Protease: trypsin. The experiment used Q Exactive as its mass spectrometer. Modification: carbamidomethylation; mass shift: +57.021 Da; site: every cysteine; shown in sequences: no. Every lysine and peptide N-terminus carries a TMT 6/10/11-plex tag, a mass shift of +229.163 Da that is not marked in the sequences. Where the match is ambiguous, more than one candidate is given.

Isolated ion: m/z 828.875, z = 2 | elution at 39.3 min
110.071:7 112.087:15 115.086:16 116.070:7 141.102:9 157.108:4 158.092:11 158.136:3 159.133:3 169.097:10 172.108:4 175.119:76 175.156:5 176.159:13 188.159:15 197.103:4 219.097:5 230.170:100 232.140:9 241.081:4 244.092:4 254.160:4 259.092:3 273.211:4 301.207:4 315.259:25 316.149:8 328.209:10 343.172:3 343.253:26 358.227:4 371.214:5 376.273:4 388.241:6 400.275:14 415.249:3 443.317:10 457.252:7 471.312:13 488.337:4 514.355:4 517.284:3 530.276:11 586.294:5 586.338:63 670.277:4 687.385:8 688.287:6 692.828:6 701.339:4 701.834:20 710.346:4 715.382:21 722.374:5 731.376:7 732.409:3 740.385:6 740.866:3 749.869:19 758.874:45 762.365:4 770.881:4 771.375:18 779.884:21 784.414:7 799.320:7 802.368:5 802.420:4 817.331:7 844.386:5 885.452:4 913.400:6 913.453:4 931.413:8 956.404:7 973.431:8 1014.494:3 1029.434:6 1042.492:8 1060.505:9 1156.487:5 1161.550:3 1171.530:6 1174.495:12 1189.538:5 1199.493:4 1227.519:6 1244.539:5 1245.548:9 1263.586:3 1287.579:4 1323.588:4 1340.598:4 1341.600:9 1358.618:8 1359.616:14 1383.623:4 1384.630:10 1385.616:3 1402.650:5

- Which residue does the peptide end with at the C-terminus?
  Residue: arginine (R).

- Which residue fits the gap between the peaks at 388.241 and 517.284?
  A gap of 129.043 fits glutamate (E), residue mass 129.043.

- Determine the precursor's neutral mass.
  With 1.00728 as the proton mass, (m/z − 1.00728) × 2 = 1655.735 Da.

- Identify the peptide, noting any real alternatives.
  1. LGADES[Phospho]EEEGRR: near certain, 99%

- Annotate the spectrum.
  y1 (175.119) | y3 (388.241) | y4 (517.284) | b1 (343.253) | b2 (400.275) | b3 (471.312) | b4 (586.338) | b5 (715.382) | y1-18 (157.108) | y1-17 (158.092) | y3-17 (371.214) | y7-98 (844.386) | y8-98 (973.431) | b7-98 (913.453) | b8-98 (1042.492) | b9-98 (1171.530) | b11-98^2+ (692.828) | a1 (315.259) | a3 (443.317) | a5 (687.385) | parent-98^2+ (779.884) | internal GAD (244.092) | internal EGR (343.172) | Imm-R-17 (112.087) | intact tag (230.170)